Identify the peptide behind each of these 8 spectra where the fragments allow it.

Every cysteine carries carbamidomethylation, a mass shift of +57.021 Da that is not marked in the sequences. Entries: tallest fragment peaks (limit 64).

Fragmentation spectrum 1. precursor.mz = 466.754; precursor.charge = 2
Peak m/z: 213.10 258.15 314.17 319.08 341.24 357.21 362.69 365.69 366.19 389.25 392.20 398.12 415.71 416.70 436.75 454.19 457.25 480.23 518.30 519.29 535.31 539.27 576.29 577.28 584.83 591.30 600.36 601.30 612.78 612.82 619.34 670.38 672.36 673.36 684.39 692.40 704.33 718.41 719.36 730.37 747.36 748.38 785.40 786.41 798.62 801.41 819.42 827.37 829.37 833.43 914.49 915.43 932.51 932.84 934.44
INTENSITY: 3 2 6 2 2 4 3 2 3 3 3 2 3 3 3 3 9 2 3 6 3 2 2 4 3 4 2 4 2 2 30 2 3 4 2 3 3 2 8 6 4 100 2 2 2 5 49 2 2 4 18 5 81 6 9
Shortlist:
1) LAETEK[hydroxyisobutyryl]R, 90%
Formula: C39H69N11O15
Theoretical neutral mass: 931.4975 Da
Intensity explained: 64%
From protein: Rabankyrin-5 (Ankfy1, Q810B6)
Organism: Mus musculus
Residues the ladder does not order: K6-R7
Explained peaks:
| m/z | ion |
|---|---|
| 389.25 | y2 |
| 518.30 | y3 |
| 619.34 | y4 |
| 748.38 | y5 |
| 819.42 | y6 |
| 314.17 | b3 |
| 730.37 | y5-H2O |
| 365.69 | y5-H2O²⁺ |
| 366.19 | y5-NH3²⁺ |
| 801.41 | y6-H2O |
| 932.51 | parent |

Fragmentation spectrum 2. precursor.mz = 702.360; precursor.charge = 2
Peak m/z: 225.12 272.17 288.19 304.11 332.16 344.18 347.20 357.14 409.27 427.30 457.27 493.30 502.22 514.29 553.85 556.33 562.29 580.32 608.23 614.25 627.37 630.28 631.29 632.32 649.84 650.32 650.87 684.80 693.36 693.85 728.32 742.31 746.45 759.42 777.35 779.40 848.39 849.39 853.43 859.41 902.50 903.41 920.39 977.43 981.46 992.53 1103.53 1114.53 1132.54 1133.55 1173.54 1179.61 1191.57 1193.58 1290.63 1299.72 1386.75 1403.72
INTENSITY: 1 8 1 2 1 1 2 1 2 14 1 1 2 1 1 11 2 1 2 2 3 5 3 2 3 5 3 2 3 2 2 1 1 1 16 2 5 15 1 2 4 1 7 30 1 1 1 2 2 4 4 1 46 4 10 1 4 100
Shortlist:
1) LVK[hydroxyisobutyryl]EAFQDDPR, 90%
Formula: C62H98N16O21
Theoretical neutral mass: 1402.7092 Da
Intensity explained: 76%
From protein: Cullin-5 (Cul5, Q9D5V5)
Organism: Mus musculus
Residues the ladder does not order: P10-R11
Explained peaks:
| m/z | ion |
|---|---|
| 272.17 | y2 |
| 502.22 | y4 |
| 630.28 | y5 |
| 777.35 | y6 |
| 848.39 | y7 |
| 977.43 | y8 |
| 1191.57 | y9 |
| 1290.63 | y10 |
| 427.30 | b3 |
| 556.33 | b4 |
| 627.37 | b5 |
| 902.50 | b7 |
| 1132.54 | b9 |
| 1173.54 | y9-H2O |
| 409.27 | b3-H2O |
| 1114.53 | b9-H2O |
| 693.36 | parent-H2O²⁺ |
| 693.85 | parent-NH3²⁺ |
| 1403.72 | parent |
| 344.18 | internal-K[hydroxyisobutyryl]E |
| 514.29 | internal-VK[hydroxyisobutyryl]EA |
| 562.29 | internal-K[hydroxyisobutyryl]EAF |

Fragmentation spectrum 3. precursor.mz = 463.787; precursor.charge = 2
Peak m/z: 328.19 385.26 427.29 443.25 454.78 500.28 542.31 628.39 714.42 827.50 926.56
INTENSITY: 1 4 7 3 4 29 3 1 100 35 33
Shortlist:
1) VLK[hydroxyisobutyryl]DLPR, 90%
Formula: C42H75N11O12
Theoretical neutral mass: 925.5597 Da
Intensity explained: 99%
Residues the ladder does not order: L5-R7
Explained peaks:
| m/z | ion |
|---|---|
| 385.26 | y3 |
| 500.28 | y4 |
| 714.42 | y5 |
| 827.50 | y6 |
| 427.29 | b3 |
| 542.31 | b4 |
| 454.78 | parent-H2O²⁺ |
| 926.56 | parent |
| 443.25 | internal-LK[hydroxyisobutyryl]D |

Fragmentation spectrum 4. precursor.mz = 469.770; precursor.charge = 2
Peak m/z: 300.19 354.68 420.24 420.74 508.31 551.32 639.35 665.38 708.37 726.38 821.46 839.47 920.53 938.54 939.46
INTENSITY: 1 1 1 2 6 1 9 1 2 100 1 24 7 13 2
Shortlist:
1) VLSMK[hydroxyisobutyryl]FK, 85%
Formula: C44H75N9O11S
Theoretical neutral mass: 937.5307 Da
Intensity explained: 92%
From protein: Bifunctional purine biosynthesis protein ATIC (Atic, Q9CWJ9)
Organism: Mus musculus
Residues the ladder does not order: K5-K7
Explained peaks:
| m/z | ion |
|---|---|
| 508.31 | y3 |
| 639.35 | y4 |
| 726.38 | y5 |
| 839.47 | y6 |
| 420.24 | y6²⁺ |
| 300.19 | b3 |
| 708.37 | y5-H2O |
| 821.46 | y6-H2O |
| 938.54 | parent |

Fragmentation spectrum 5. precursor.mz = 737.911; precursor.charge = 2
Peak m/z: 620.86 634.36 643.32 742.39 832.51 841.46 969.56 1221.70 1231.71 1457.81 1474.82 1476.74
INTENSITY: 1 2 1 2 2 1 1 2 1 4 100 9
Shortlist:
1) FSGK[hydroxyisobutyryl]HVVFIAQR, 35%
Explained peaks:
| m/z | ion |
|---|---|
| 634.36 | y5 |
| 832.51 | y7 |
| 969.56 | y8 |
| 620.86 | y10²⁺ |
| 643.32 | b5 |
| 742.39 | b6 |
| 841.46 | b7 |
| 1474.82 | parent |

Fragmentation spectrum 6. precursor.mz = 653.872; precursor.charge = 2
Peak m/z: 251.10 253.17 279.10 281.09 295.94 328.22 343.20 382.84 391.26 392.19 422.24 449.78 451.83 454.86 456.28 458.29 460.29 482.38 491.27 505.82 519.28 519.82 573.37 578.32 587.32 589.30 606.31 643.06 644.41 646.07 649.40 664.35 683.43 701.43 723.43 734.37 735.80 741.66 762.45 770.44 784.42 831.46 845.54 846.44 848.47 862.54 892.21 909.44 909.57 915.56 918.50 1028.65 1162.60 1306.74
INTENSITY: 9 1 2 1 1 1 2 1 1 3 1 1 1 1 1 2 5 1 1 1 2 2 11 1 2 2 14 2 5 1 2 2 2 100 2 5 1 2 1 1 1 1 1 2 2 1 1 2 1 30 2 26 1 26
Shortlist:
1) DYLK[hydroxyisobutyryl]GALATLR, 90%
Formula: C59H99N15O18
Theoretical neutral mass: 1305.7293 Da
Intensity explained: 83%
From protein: Leucine-rich PPR motif-containing protein, mitochondrial (Lrpprc, Q6PB66)
Organism: Mus musculus
Residues the ladder does not order: D1-Y2, T9-R11
Explained peaks:
| m/z | ion |
|---|---|
| 460.29 | y4 |
| 573.37 | y5 |
| 644.41 | y6 |
| 701.43 | y7 |
| 915.56 | y8 |
| 458.29 | y8²⁺ |
| 1028.65 | y9 |
| 279.10 | b2 |
| 392.19 | b3 |
| 606.31 | b4 |
| 734.37 | b6 |
| 918.50 | b8 |
| 683.43 | y7-H2O |
| 505.82 | y9-H2O²⁺ |
| 251.10 | a2 |
| 578.32 | a4 |
| 1306.74 | parent |
| 328.22 | internal-LK[hydroxyisobutyryl] |
| 343.20 | internal-K[hydroxyisobutyryl]GA |

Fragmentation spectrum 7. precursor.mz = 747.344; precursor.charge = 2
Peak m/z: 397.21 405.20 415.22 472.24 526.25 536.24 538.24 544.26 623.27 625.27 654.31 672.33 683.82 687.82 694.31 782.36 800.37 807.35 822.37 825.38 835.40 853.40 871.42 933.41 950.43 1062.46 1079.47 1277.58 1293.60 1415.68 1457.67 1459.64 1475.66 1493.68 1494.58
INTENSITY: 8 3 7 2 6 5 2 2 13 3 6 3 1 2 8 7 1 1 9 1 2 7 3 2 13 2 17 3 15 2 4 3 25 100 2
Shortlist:
1) EAK[hydroxyisobutyryl]EQQASMEEK, 90%
Formula: C60H100N16O26S
Theoretical neutral mass: 1492.6715 Da
Intensity explained: 80%
From protein: Nucleoprotein TPR (Tpr, F6ZDS4)
Organism: Mus musculus
Residues the ladder does not order: E1-A2, E10-K12
Explained peaks:
| m/z | ion |
|---|---|
| 405.20 | y3 |
| 536.24 | y4 |
| 623.27 | y5 |
| 694.31 | y6 |
| 822.37 | y7 |
| 950.43 | y8 |
| 1079.47 | y9 |
| 1293.60 | y10 |
| 415.22 | b3 |
| 544.26 | b4 |
| 871.42 | b7 |
| 397.21 | b3-H2O |
| 526.25 | b4-H2O |
| 654.31 | b5-H2O |
| 782.36 | b6-H2O |
| 853.40 | b7-H2O |
| 1493.68 | parent |
| 472.24 | internal-K[hydroxyisobutyryl]EQ |

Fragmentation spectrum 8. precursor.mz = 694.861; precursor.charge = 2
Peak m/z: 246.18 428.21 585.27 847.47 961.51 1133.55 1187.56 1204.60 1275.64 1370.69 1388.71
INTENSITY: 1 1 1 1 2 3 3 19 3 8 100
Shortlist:
1) LAAGDNNSK[hydroxyisobutyryl]WVK, 85%
Formula: C61H97N17O20
Theoretical neutral mass: 1387.7096 Da
Intensity explained: 94%
From protein: Ras GTPase-activating-like protein IQGAP1 (Iqgap1, Q9JKF1)
Organism: Mus musculus
Residues the ladder does not order: G4-D5, N7-W10, V11-K12
Explained peaks:
| m/z | ion |
|---|---|
| 246.18 | y2 |
| 847.47 | y6 |
| 961.51 | y7 |
| 1133.55 | y9 |
| 1204.60 | y10 |
| 1275.64 | y11 |
| 428.21 | b5 |
| 1187.56 | y10-NH3 |
| 1388.71 | parent |

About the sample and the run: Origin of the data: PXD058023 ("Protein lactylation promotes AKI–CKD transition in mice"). The origin of the sample is Mus musculus. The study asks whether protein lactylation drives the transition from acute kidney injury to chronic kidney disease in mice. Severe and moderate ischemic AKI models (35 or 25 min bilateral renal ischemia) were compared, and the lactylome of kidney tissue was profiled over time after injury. Cleaved with trypsin. Instrument = timsTOF Pro. Processing: isotope clusters collapsed and converted to charge 1; other peaks left as measured.